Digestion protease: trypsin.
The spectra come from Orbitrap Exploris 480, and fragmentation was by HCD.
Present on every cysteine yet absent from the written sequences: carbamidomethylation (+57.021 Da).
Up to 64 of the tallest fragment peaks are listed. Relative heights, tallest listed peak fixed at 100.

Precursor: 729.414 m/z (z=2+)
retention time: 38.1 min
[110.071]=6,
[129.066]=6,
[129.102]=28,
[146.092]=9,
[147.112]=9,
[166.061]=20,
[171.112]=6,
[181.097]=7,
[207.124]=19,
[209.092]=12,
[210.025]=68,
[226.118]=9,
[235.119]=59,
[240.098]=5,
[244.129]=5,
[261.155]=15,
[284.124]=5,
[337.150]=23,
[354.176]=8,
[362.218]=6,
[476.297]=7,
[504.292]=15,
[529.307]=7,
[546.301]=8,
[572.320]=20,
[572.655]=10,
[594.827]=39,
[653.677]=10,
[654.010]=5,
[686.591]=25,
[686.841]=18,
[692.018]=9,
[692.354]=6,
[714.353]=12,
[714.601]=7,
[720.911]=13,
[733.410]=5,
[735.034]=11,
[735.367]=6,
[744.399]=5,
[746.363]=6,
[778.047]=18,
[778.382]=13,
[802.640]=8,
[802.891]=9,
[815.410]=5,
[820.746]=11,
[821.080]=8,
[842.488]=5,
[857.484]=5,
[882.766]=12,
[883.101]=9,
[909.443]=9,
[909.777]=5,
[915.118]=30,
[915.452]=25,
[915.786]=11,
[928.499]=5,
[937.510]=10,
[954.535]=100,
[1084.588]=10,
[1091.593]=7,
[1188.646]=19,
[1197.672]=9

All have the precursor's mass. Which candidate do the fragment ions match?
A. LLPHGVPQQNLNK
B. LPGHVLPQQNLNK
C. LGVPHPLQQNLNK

Best fit: C

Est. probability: 99%
Fragment assignments: 110.071 [imm. H] | 129.102 [y1-H2O] | 147.112 [y1] | 171.112 [b2] | 244.129 [y2-NH3] | 261.155 [y2] | 476.297 [a5] | 504.292 [b5] | 546.301 [y9²⁺] | 594.827 [y10²⁺] | 744.399 [y6] | 842.488 [b8] | 857.484 [y7] | 937.510 [y8-NH3] | 954.535 [y8] | 1084.588 [b10] | 1091.593 [y9] | 1188.646 [y10] | 1197.672 [b11]